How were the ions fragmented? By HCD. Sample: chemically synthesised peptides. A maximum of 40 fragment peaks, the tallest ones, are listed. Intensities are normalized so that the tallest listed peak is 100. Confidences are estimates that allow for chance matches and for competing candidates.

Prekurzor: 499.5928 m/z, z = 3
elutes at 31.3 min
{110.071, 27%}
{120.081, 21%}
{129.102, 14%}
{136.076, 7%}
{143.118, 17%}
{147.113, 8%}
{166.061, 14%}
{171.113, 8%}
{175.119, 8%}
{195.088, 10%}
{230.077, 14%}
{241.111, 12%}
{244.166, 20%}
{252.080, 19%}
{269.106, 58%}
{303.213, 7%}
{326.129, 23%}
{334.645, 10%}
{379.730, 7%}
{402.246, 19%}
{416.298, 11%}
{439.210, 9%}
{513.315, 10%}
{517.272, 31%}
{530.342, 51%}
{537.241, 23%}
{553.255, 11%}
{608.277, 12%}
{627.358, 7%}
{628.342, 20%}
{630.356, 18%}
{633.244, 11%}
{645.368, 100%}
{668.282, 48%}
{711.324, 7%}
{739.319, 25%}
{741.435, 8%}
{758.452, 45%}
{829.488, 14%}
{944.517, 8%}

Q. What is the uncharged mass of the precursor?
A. The expression (m/z − 1.00728) × 3 evaluates to 1495.757 Da.

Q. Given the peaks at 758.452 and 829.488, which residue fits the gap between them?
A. It works out to 71.036, which fits alanine (A) (residue mass 71.037).

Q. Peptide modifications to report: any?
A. No, none to report.

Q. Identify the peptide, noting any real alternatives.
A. MHGLNDALDNLRK
Assignment confidence: 99%

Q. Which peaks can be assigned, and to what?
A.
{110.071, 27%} [immonium H]
{120.081, 21%} [unknown]
{129.102, 14%} [y1-H2O]
{136.076, 7%} [unknown]
{143.118, 17%} [GL-CO internal]
{147.113, 8%} [y1]
{166.061, 14%} [unknown]
{171.113, 8%} [GL internal]
{175.119, 8%} [unknown]
{195.088, 10%} [HG internal]
{230.077, 14%} [ND internal]
{241.111, 12%} [a2]
{244.166, 20%} [unknown]
{252.080, 19%} [unknown]
{269.106, 58%} [b2]
{303.213, 7%} [y2]
{326.129, 23%} [b3]
{334.645, 10%} [b6++]
{379.730, 7%} [y6++]
{402.246, 19%} [unknown]
{416.298, 11%} [y3]
{439.210, 9%} [b4]
{513.315, 10%} [y4-NH3]
{517.272, 31%} [unknown]
{530.342, 51%} [y4]
{537.241, 23%} [unknown]
{553.255, 11%} [b5]
{608.277, 12%} [unknown]
{627.358, 7%} [y5-H2O]
{628.342, 20%} [y5-NH3]
{630.356, 18%} [unknown]
{633.244, 11%} [unknown]
{645.368, 100%} [y5]
{668.282, 48%} [b6]
{711.324, 7%} [a7]
{739.319, 25%} [b7]
{741.435, 8%} [unknown]
{758.452, 45%} [y6]
{829.488, 14%} [y7]
{944.517, 8%} [y8]

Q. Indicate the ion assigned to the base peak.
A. The ion y5 gives the peak at m/z 645.368; it corresponds to the last 5 residues (DNLRK), charge 1+.

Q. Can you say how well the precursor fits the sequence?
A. The error is 0.0 ppm relative to the theoretical m/z of 499.5928.